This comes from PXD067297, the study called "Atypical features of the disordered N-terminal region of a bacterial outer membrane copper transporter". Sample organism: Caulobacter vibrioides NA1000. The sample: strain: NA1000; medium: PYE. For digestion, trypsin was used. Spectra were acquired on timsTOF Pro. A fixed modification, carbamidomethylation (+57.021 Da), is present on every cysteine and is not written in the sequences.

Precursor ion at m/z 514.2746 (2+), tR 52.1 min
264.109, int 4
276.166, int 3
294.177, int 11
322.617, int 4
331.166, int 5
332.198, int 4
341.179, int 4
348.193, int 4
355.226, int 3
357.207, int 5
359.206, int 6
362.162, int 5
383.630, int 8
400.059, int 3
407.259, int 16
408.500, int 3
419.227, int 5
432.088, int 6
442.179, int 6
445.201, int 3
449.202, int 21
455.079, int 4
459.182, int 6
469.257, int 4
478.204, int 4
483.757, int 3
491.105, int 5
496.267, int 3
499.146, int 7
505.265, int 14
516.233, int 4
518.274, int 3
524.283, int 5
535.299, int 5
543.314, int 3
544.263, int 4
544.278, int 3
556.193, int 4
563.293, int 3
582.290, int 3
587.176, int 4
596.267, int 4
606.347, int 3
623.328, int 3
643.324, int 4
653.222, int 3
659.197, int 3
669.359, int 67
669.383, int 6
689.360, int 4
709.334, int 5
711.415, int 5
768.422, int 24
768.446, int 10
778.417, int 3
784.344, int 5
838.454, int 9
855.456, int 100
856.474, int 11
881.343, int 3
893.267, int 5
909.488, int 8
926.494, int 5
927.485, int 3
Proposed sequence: TASVFDLFK
How sure: almost certain, 99%
Elemental formula: C49H74N10O14
Monoisotopic mass: 1026.5386 Da
Intensity explained: 53%
Residues whose order the peaks leave open: F5-D6, F8-K9
Annotation: y(2)-H2O 276.17, y(2) 294.18, b(4)-H2O 341.18, y(3) 407.26, y(7)-H2O++ 419.23, int SVFD 449.20, prec-H2O++ 505.27, y(5) 669.36, y(6) 768.42, y(7) 855.46, y(8) 926.49